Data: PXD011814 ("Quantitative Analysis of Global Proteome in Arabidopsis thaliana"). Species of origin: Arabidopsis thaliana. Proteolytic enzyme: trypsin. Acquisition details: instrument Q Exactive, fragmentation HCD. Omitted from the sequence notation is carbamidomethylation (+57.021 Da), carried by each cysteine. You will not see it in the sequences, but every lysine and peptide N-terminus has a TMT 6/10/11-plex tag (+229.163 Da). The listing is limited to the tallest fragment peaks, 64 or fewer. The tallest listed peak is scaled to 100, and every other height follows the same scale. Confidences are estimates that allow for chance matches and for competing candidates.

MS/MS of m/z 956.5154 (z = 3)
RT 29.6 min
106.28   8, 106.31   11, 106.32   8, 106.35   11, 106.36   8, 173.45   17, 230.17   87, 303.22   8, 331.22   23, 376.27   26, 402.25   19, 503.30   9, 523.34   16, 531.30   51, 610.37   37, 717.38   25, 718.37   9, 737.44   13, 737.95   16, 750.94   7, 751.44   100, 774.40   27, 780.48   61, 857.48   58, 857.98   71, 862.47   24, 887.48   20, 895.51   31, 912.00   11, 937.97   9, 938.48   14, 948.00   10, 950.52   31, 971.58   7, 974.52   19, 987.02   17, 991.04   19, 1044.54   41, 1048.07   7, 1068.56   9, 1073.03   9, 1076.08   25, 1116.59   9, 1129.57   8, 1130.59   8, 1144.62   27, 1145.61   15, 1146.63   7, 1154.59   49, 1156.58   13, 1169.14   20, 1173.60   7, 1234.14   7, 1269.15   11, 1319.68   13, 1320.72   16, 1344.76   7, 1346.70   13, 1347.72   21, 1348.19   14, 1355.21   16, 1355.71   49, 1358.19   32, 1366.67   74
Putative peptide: TAEWGLSAVKPDSGDDGISFK
How sure: confident, 99%
Could also be: -
PTMs: only the fixed ones | Theoretical neutral mass: 2866.5321 Da | Mass error: -2.7 ppm | Backbone bonds with an ion: 17 of 20 | Observed mass: 2866.524 Da | Stretches of unproven order: P11-D12, S13-D15
Peaks accounted for:
| m/z | ion |
|---|---|
| 751.44 | b10(2+) |
| 230.17 | cleaved tag |
| 1366.67 | y11 |
| 857.98 | b12(2+) 13C |
| 780.48 | y5 |
| 857.48 | b12(2+) |
| 531.30 | b3 |
| 1154.59 | y9 |
| 1044.54 | b16(2+) |
| 610.37 | y3 |
| 950.52 | parent-18(3+) |
| 895.51 | y6 |
| 1144.62 | b9 |
| 774.40 | b5 |
| 376.27 | y1 |
| 717.38 | b4 |
| 1076.08 | y17(2+) |
| 862.47 | y12(2+) |
| 331.22 | b1 |
| 887.48 | b6 |
| 1169.14 | y18(2+) |
| 402.25 | b2 |
| 974.52 | b7 |
| 991.04 | y15(2+) |
| 987.02 | b15(2+) |
| 523.34 | y2 |
| 1269.15 | y20(2+) |
| 912.00 | y13(2+) |
| 1073.03 | b17(2+) |
| 503.30 | a3 |
| 303.22 | a1 |